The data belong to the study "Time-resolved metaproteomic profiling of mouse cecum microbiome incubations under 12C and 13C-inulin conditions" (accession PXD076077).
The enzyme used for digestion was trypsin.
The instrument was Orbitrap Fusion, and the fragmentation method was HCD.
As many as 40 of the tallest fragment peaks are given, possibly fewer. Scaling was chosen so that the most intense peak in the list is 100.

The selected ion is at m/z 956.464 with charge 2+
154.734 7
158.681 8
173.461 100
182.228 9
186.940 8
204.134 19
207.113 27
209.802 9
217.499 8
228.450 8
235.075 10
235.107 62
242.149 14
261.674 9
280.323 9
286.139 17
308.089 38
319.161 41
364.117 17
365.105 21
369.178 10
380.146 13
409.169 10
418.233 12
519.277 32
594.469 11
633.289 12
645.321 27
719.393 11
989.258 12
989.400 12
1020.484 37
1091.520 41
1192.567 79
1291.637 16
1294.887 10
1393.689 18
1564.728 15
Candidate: YALADTVSAGEDSITVDGK (prob. 0.99)
Mods: none | Formula: C81H130N20O33 | Calculated mass: 1910.9109 Da | Explained intensity: 36% | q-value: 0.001 | Measured neutral mass: 1910.913 Da | Order taken from the database: Y1-A2, A4-S8, G10-D12, S13-I14, G18-K19
Peak annotations: y2 (204.134); a2 (207.113); b2 (235.107); y3 (319.161); y4 (418.233); y5 (519.277); y7 (719.393); y10 (1020.484); y11 (1091.520); y16 (1564.728)